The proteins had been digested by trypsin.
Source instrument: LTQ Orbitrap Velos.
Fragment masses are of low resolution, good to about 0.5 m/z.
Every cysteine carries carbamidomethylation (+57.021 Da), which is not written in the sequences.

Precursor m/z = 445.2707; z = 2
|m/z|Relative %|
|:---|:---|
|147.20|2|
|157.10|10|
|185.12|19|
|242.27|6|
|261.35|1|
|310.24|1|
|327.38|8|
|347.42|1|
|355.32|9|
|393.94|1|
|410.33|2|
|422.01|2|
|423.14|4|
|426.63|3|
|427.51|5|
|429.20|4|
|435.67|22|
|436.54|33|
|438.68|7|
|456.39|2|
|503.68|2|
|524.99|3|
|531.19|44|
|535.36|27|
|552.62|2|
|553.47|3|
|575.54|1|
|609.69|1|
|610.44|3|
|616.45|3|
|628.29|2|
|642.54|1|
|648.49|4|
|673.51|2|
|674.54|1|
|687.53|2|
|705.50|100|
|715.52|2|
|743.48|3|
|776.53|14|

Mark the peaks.
147.20: y1 +K | 535.36: y5 | 648.49: y6 +L | 705.50: y7 +G | 776.53: y8 +A | 185.12: b2 +LA | 242.27: b3 +G | 355.32: b4 +L | 456.39: b5 +T | 743.48: b8 +SVT | 157.10: a2 | 327.38: a4 | 436.54: parent-18^2+

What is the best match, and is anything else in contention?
{"LAGLTSVTK": "confident, 99%"}

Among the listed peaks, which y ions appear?
y1, y5, y6, y7 and y8.

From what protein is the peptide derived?
Probable E3 ubiquitin-protein ligase ARI7 (ARI7, Q84RR0), residues 494 to 502 (shared; other genes: 3).

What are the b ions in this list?
b2, b3, b4, b5 and b8.

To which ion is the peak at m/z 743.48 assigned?
Peak at m/z 743.48, assigned b8: the first 8 residues (LAGLTSVT), charge 1+.